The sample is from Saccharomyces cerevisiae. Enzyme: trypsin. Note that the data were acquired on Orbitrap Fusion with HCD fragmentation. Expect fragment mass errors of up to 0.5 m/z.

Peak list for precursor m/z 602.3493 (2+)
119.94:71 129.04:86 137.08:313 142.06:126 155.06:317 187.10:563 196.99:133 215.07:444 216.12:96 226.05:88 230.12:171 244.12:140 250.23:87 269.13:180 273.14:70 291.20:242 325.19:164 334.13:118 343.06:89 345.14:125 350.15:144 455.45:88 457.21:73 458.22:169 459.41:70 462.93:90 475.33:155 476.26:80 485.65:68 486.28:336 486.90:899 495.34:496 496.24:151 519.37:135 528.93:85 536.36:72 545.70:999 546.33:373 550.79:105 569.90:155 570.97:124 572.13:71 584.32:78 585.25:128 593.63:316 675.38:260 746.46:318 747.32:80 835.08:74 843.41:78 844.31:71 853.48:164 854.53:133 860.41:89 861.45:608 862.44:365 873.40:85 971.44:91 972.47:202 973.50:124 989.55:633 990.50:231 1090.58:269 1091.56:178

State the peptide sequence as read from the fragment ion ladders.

Given a precursor m/z of 602.3493 and a charge of 2+, the neutral mass equals 1202.684 Da.

y ions in order from the C-terminus, measured from water plus a proton (19.018):
y? 155.06: +136.04 = an unresolved gap
y? 291.20: +136.14 = an unresolved gap
y? 475.33: +184.13 = perhaps A + L/I, or P + S (order unknown)
y? 675.38: +200.05 = perhaps A + E, or L/I + S, or T + V (order unknown)
y? 746.46: +71.08 = A
y? 861.45: +114.99 = D
y? 989.55: +128.10 = K/Q
y? 1090.58: +101.03 = T
Gap between the last y ion and the whole peptide (MH+): 113.11 = L/I

b ladder (N-terminus first), start = proton (1.007):
b2 215.07: +214.06 = perhaps D + V, or L/I + T (order unknown)
b3 343.06: +127.99 = K/Q
b4 458.22: +115.16 = D

That gives LT(K/Q)DA{200.05}{184.13}{136.14}{136.04}; these steps do not settle the rest. I and L are not distinguished.

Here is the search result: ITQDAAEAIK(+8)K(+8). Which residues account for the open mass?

200.05 Da is AE, whose residues add up to 200.080.
184.13 Da is AI, whose residues add up to 184.121.
136.14 Da is K(+8), whose residues add up to 136.109.
136.04 Da is K(+8), whose residues add up to 136.109.
The peptide's calculated mass is 1202.684 Da.

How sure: confident
What each peak is:
y1-H2O+: 137.08
y1+: 155.06
a2+: 187.10
b2+: 215.07
y2-H2O+: 273.14
y2+: 291.20
b3-H2O+: 325.19
b3+: 343.06
b4+: 458.22
b4+ isotope: 459.41
y4+: 475.33
y9++: 495.34
y10++: 545.70
prec-H2O++: 593.63
y6+: 675.38
y7+: 746.46
y7+ isotope: 747.32
y8-H2O+: 843.41
y8+: 861.45
y8+ isotope: 862.44
y9-NH3+: 972.47
y9-NH3+ isotope: 973.50
y9+: 989.55
y9+ isotope: 990.50
y10+: 1090.58
y10+ isotope: 1091.56